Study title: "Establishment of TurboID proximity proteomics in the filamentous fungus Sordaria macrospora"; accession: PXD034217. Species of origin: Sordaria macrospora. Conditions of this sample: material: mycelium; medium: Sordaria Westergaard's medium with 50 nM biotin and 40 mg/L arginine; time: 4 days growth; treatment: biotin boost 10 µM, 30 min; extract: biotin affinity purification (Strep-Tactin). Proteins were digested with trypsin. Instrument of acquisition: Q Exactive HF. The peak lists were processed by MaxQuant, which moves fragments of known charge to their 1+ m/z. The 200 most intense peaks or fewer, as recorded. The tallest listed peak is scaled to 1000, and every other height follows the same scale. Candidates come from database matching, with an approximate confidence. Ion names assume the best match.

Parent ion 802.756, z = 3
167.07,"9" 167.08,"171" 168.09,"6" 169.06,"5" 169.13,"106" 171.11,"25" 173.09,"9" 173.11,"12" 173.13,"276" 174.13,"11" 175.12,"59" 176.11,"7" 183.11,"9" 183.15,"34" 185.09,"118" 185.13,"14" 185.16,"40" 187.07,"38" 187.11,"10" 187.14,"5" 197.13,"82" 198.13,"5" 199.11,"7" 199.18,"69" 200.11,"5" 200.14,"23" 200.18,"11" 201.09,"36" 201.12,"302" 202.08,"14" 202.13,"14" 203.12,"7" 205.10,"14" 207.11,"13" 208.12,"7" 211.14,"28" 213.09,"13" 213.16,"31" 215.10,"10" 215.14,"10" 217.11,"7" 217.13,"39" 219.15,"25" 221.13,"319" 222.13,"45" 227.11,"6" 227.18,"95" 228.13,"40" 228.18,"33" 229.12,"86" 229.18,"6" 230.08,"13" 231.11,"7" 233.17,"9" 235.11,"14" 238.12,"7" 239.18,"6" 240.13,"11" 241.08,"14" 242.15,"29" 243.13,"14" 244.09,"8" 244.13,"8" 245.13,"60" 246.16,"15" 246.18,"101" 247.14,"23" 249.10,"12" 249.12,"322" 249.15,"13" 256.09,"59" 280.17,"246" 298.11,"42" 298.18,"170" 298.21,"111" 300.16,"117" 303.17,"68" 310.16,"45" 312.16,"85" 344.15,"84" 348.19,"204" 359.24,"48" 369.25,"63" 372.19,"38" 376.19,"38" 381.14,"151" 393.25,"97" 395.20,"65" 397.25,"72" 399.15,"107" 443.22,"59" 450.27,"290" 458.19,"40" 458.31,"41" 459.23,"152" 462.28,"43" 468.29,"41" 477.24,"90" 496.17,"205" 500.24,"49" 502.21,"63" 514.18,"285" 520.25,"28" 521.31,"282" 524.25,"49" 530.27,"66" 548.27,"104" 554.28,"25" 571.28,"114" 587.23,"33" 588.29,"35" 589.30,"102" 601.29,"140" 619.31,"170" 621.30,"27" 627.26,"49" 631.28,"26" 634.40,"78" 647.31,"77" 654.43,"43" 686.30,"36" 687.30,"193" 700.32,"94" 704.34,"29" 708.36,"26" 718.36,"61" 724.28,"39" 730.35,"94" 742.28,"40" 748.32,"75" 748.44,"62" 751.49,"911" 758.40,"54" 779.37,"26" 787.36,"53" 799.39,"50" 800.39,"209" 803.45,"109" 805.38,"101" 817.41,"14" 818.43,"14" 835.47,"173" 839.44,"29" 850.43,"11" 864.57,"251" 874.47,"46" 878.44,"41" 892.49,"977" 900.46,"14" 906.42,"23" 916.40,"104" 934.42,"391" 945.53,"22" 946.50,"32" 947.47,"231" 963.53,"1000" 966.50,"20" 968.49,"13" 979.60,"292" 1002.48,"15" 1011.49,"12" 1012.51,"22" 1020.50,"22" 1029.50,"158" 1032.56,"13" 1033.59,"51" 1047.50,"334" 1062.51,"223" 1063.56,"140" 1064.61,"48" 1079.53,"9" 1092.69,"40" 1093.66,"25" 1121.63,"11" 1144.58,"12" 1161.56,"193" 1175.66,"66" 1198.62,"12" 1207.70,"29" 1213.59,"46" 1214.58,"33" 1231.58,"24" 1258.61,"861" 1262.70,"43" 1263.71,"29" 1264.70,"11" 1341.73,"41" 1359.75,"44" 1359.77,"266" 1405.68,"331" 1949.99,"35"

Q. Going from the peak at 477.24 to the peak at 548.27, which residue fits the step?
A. The difference is 71.03, which corresponds to alanine (A), residue mass 71.04.

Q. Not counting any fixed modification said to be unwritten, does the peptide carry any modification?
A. Negative.

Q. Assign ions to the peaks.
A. 167.08 -> PS-H2O internal; 168.09 -> PS-H2O internal 13C; 169.06 -> EG-H2O internal; 171.11 -> VA internal; 173.09 -> EA-CO internal; 173.13 -> SL-CO internal; 174.13 -> SL-CO internal 13C; 183.11 -> SL-H2O internal; 183.15 -> LP-CO internal; 185.09 -> PS internal; 185.13 -> IA internal; 185.16 -> LV-CO internal; 187.07 -> EG internal; 197.13 -> y3++; 200.14 -> NI-CO internal; 201.09 -> EA internal; 201.12 -> SL internal; 202.08 -> SN internal; 202.13 -> SL internal 13C; 205.10 -> GF internal; 211.14 -> LP internal; 213.16 -> LV internal; 215.14 -> EL-CO internal; 219.15 -> FV-CO internal; 221.13 -> a2; 222.13 -> a2 13C; 228.13 -> NI internal; 229.12 -> VE internal; 231.11 -> b2-H2O; 242.15 -> IAG internal; 243.13 -> EL internal; 246.18 -> y2; 247.14 -> FV internal; 249.12 -> b2; 280.17 -> LPS-H2O internal; 298.18 -> LPS internal; 300.16 -> VEA internal; 348.19 -> b3; 372.19 -> GSNI internal; 376.19 -> FVE internal; 393.25 -> y3; 397.25 -> PSLV internal; 450.27 -> y4; 459.23 -> b4-H2O; 468.29 -> PSLVA internal; 477.24 -> b4; 521.31 -> y5; 530.27 -> b5-H2O; 548.27 -> b5; 601.29 -> b6-H2O; 619.31 -> b6; 634.40 -> y6; 730.35 -> b7-H2O; 748.44 -> y7; 787.36 -> b8-H2O; 805.38 -> b8; 835.47 -> y8; 892.49 -> y9; 906.42 -> a9; 916.40 -> b9-H2O; 934.42 -> b9; 945.53 -> y10-H2O; 946.50 -> y10-NH3; 963.53 -> y10; 1029.50 -> b10-H2O; 1047.50 -> b10; 1213.59 -> b12-H2O; 1231.58 -> b12; 1359.77 -> y14

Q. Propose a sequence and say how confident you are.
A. TFVEAAEGELPSLVAGSNIAGFVK
Confidence: 99%

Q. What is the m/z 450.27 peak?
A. The ion y4 accounts for m/z 450.27: the last 4 residues (GFVK), charge 1+.

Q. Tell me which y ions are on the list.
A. y2, y3, y4, y5, y6, y7, y8, y9, y10 and y14.

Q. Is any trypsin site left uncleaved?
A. Missed cleavages: none.